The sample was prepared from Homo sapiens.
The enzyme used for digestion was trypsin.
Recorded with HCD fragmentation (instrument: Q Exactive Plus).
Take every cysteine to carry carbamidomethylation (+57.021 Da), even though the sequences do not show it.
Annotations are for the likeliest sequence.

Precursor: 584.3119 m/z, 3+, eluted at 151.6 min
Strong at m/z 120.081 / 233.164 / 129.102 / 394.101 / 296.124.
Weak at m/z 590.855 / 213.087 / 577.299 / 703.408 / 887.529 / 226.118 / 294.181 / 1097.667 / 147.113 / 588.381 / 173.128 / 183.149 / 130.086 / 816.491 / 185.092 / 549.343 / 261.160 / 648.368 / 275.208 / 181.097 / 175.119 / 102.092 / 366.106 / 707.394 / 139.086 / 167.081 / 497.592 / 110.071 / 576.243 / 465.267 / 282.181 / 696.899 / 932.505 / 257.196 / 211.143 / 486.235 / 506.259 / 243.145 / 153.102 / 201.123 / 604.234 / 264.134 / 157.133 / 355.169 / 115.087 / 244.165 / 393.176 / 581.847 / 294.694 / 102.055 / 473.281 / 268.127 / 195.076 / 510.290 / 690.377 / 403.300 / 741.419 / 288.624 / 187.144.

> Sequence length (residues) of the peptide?
It has 15 residues.

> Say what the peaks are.
147.113 [y1 +K], 275.208 [y2 +K], 403.300 [y3 +K], 588.381 [y5 +AN], 294.694 [y5++], 703.408 [y6 +D], 816.491 [y7 +L], 887.529 [y8 +A], 1097.667 [y10 +PL], 497.592 [y13+++ +PDT[Phospho]], 261.160 [b2 +LF], 129.102 [y1-H2O], 130.086 [y1-NH3], 257.196 [y2-H2O], 590.855 [y11-H3PO4++], 648.368 [y12-H3PO4++], 696.899 [y13-H3PO4++], 233.164 [a2], 183.149 [internal PL-CO], 185.092 [internal PD-CO], 211.143 [internal PL], 213.087 [internal PD], 243.145 [internal NK], 282.181 [internal PLA], 394.101 [internal PDT[Phospho]], 510.290 [internal PLALD], 604.234 [internal PDT[Phospho]PL], 120.081 [imm. F]

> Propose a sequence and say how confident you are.
LFPDT[Phospho]PLALDANKKK
Est. probability: 99%
Alternative assignments: none in contention